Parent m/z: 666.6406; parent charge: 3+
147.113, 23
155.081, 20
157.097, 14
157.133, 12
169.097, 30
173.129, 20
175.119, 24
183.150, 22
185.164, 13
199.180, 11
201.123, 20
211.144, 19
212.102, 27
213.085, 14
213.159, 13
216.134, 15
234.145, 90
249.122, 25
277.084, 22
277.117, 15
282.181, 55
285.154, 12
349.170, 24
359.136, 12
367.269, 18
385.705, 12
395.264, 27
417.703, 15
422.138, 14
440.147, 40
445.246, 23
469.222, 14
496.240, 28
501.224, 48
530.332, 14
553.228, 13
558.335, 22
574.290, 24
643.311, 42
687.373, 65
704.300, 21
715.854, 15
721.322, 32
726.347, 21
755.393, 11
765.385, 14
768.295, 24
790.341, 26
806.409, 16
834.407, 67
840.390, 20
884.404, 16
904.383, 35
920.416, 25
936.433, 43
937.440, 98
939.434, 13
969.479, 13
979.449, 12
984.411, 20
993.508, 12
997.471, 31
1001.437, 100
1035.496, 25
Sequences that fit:
1. LPAIYEM(+15.99)YPNM(+15.99)FFDSK, probability 0.98
Calculated monoisotopic mass: 1996.8951 Da; Intensity explained: 72%; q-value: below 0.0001; Precursor neutral mass: 1996.900 Da; Order not fixed by the main ion series: L1-P2
Identified fragments:
147.113, 23 <y1>
155.081, 20 <unknown>
157.097, 14 <unknown>
157.133, 12 <unknown>
169.097, 30 <PA internal>
173.129, 20 <unknown>
175.119, 24 <unknown>
183.150, 22 <a2>
185.164, 13 <unknown>
199.180, 11 <unknown>
201.123, 20 <unknown>
211.144, 19 <b2>
212.102, 27 <PN internal>
213.085, 14 <unknown>
213.159, 13 <unknown>
216.134, 15 <y2-H2O>
234.145, 90 <y2>
249.122, 25 <unknown>
277.084, 22 <EM(+15.99) internal>
277.117, 15 <unknown>
282.181, 55 <b3>
285.154, 12 <unknown>
349.170, 24 <y3>
359.136, 12 <PNM(+15.99) internal>
367.269, 18 <a4>
385.705, 12 <unknown>
395.264, 27 <b4>
417.703, 15 <unknown>
422.138, 14 <YEM(+15.99)-H2O internal>
440.147, 40 <YEM(+15.99) internal>
445.246, 23 <PAIY internal>
469.222, 14 <y8-CH4SO(2+)>
496.240, 28 <y4>
501.224, 48 <y8(2+)>
530.332, 14 <a5>
553.228, 13 <unknown>
558.335, 22 <b5>
574.290, 24 <PAIYE internal>
643.311, 42 <y5>
687.373, 65 <b6>
704.300, 21 <unknown>
715.854, 15 <unknown>
721.322, 32 <PAIYEM(+15.99) internal>
726.347, 21 <y6-CH4SO>
755.393, 11 <unknown>
765.385, 14 <unknown>
768.295, 24 <unknown>
790.341, 26 <y6>
806.409, 16 <a7>
834.407, 67 <b7>
840.390, 20 <y7-CH4SO>
884.404, 16 <unknown>
904.383, 35 <y7>
920.416, 25 <unknown>
936.433, 43 <unknown>
937.440, 98 <y8-CH4SO>
939.434, 13 <unknown>
969.479, 13 <a8>
979.449, 12 <b8-H2O>
984.411, 20 <y8-NH3>
993.508, 12 <unknown>
997.471, 31 <b8>
1001.437, 100 <y8>
1035.496, 25 <unknown>

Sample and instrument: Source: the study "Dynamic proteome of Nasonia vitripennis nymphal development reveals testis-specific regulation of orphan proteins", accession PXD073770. The sample material stems from Nasonia vitripennis. Digest: trypsin. Measured on Q Exactive HF.